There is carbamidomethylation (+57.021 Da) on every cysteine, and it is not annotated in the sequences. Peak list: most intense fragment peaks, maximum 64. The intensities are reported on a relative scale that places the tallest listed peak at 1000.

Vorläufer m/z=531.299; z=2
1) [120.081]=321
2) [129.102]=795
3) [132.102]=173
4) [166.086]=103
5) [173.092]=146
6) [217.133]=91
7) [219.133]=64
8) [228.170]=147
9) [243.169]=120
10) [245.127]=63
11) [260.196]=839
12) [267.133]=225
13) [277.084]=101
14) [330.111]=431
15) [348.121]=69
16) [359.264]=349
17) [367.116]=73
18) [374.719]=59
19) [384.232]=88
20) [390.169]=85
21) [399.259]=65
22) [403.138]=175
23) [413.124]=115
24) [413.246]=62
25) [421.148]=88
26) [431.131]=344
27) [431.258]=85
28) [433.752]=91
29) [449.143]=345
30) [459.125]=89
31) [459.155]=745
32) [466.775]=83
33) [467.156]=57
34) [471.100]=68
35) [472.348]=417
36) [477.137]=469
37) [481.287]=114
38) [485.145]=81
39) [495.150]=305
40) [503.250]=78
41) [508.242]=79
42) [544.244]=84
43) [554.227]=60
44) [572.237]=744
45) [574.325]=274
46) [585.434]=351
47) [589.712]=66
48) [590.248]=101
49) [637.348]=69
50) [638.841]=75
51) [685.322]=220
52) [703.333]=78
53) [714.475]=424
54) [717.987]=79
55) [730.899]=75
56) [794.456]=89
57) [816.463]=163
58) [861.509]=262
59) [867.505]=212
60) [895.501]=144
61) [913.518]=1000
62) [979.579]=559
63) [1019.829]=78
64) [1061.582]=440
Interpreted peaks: y1 +L 132.102, y2 +K 260.196, y3 +V 359.264, y4 +I 472.348, y5 +L 585.434, y6 +E 714.475, y7 +M(+15.99) 861.509, y7(2+) 431.258, y8(2+) +A 466.775, b3 +EAM(+15.99) 348.121, b5 +EL 590.248, b6 +I 703.333, y2-17 243.169, y7-64(2+) 399.259, b3-18 330.111, b4-18 459.155, b5-18 572.237, b6-18 685.322, a2 173.092, parent 1061.582, VK internal 228.170, M(+15.99)E internal 277.084, M(+15.99)EL internal 390.169, M(+15.99)ELI internal 503.250
Best hit: EAM(+15.99)ELIVKL - very strong, 99%
Formula: C47H84N10O15S; Theoretical neutral mass: 1060.5838 Da; Share of listed intensity explained: 47%; Backbone bonds with an ion: 8 of 8; Protein match: Serine/threonine-protein kinase RIO2 (RIOK2, Q9BVS4); Species: Homo sapiens; Stretches of unproven order: none

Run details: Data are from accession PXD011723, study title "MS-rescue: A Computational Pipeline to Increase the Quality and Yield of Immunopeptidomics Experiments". Sample from Homo sapiens. The workflow contained no protease digestion step. Instrument used: Orbitrap Fusion Lumos.